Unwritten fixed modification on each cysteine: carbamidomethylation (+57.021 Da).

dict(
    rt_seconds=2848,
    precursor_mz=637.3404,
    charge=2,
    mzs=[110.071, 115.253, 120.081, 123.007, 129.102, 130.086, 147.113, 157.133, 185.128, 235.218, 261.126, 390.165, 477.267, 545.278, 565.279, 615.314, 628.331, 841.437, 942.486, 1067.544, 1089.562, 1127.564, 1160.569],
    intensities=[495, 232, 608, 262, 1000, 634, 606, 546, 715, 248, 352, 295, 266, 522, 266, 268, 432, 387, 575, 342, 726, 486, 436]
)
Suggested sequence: IAFTGSTEIGKK plus a sodium ion in place of a proton (+21.982 Da), site not determined
Posterior probability: 40%
Marked peaks: [(129.102, "y(1)-H2O"), (1089.562, "y(10)"), (185.128, "b(2)"), (130.086, "y(1)-NH3"), (120.081, "imm(F)"), (147.113, "y(1)"), (942.486, "y(9)"), (157.133, "a(2)"), (545.278, "y(10)²⁺"), (1127.564, "b(11)"), (628.331, "precursor-H2O²⁺"), (841.437, "y(8)")]

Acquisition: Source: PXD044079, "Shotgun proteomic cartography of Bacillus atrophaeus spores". The origin of the sample is Bacillus atrophaeus ATCC 9372. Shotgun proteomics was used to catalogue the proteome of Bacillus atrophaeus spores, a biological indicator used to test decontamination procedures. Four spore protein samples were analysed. Recorded for this sample: strain: ATCC 9372; material: spores; extract: SDS-PAGE single band, trypsin digest. For digestion, trypsin was used. Instrument = Q Exactive HF.